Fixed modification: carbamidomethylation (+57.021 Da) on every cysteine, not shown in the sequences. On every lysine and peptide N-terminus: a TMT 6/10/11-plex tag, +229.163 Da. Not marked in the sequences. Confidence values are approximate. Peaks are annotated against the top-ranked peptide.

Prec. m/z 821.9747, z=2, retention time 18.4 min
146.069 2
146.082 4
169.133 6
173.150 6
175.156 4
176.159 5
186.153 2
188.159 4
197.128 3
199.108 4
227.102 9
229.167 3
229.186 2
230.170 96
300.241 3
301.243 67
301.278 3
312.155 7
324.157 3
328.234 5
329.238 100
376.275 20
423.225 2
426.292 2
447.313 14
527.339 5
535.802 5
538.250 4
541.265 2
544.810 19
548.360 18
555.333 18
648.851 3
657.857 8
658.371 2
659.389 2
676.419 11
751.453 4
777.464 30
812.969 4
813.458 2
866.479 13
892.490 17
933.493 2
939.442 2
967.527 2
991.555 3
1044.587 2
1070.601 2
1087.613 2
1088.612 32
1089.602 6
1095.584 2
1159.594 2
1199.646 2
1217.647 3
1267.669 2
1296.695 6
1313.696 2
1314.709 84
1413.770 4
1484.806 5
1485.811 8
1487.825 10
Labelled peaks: 376.275 [y1+] | 447.313 [y2+] | 548.360 [y3+] | 676.419 [y4+] | 777.464 [y5+] | 892.490 [y6+] | 991.555 [y7+] | 1088.612 [y8+] | 544.810 [y8++] | 1217.647 [y9+] | 1314.709 [y10+] | 657.857 [y10++] | 329.238 [b1+] | 426.292 [b2+] | 555.333 [b3+] | 751.453 [b5+] | 866.479 [b6+] | 967.527 [b7+] | 1095.584 [b8+] | 1267.669 [b10+] | 659.389 [y4-NH3+] | 1070.601 [y8-H2O+] | 535.802 [y8-H2O++] | 1199.646 [y9-H2O+] | 1296.695 [y10-H2O+] | 648.851 [y10-H2O++] | 301.243 [a1+] | 527.339 [a3+] | 812.969 [p-H2O++] | 813.458 [p-NH3++] | 169.133 [internal PV-CO] | 197.128 [internal PV] | 199.108 [internal PE-CO] | 227.102 [internal PE] | 312.155 [internal PVD] | 324.157 [internal PEP] | 423.225 [internal PEPV] | 538.250 [internal PEPVD] | 230.170 [whole tag]
Top hit: VPEPVDTQTAK (prob. 0.99)
Monoisotopic mass: 1641.9343 Da
Intensity explained: 87%
Bonds covered: 10 of 10
Protein match: ATP synthase subunit d, mitochondrial (ATP5H, E1C658)
Position in protein: 79-89
Species: Gallus gallus
Residues the ladder does not order: none

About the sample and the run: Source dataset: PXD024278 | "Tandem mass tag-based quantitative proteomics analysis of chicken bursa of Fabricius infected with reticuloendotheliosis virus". The sample was sourced from Gallus gallus. Experimental condition: strain: specific-pathogen-free chicken; material: bursa of Fabricius; fraction: 8. Peptides were generated by digestion with trypsin. Instrument: Q Exactive Plus; fragmentation: HCD.